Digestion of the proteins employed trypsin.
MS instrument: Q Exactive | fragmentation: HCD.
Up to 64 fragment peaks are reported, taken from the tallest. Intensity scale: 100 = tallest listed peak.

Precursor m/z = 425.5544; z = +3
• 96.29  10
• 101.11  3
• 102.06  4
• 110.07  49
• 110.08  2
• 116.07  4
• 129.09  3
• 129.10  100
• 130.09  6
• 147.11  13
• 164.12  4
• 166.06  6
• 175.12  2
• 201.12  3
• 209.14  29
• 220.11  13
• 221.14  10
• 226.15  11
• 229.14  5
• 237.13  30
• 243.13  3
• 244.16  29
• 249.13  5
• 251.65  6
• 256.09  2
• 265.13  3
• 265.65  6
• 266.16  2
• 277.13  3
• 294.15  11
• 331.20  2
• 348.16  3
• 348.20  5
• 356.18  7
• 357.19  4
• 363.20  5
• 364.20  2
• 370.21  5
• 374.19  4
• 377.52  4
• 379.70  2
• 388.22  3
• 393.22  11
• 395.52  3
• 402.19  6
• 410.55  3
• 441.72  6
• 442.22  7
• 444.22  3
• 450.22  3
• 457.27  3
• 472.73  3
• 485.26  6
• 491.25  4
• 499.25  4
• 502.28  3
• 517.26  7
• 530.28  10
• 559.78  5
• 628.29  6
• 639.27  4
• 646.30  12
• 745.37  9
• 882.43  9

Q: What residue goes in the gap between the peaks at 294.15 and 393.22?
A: The residue matching the gap of 99.07 is valine (V), residue mass 99.07.

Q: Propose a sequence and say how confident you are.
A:
1. [+57.0215]-VHVHVEEGSPK | very likely, 85%
2. other | long shot, 15%

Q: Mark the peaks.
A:
* 147.11 = y1 +K
* 244.16 = y2 +P
* 331.20 = y3 +S
* 388.22 = y4 +G
* 517.26 = y5 +E
* 646.30 = y6 +E
* 745.37 = y7 +V
* 882.43 = y8 +H
* 441.72 = y8^2
* 491.25 = y9^2 +V
* 559.78 = y10^2 +H
* 294.15 = b2 +[+57.0215]-VH
* 393.22 = b3 +V
* 530.28 = b4 +H
* 265.65 = b4^2
* 379.70 = b6^2 +VE
* 444.22 = b7^2 +E
* 472.73 = b8^2 +G
* 130.09 = y1-17
* 226.15 = y2-18
* 370.21 = y4-18
* 499.25 = y5-18
* 628.29 = y6-18
* 129.10 = a1
* 266.16 = a2
* 502.28 = a4
* 209.14 = internal HV-28
* 237.13 = internal HV
* 374.19 = internal HVH
* 101.11 = imm(K)
* 102.06 = imm(E)
* 110.07 = imm(H)
* 442.22 = y8^2 iso1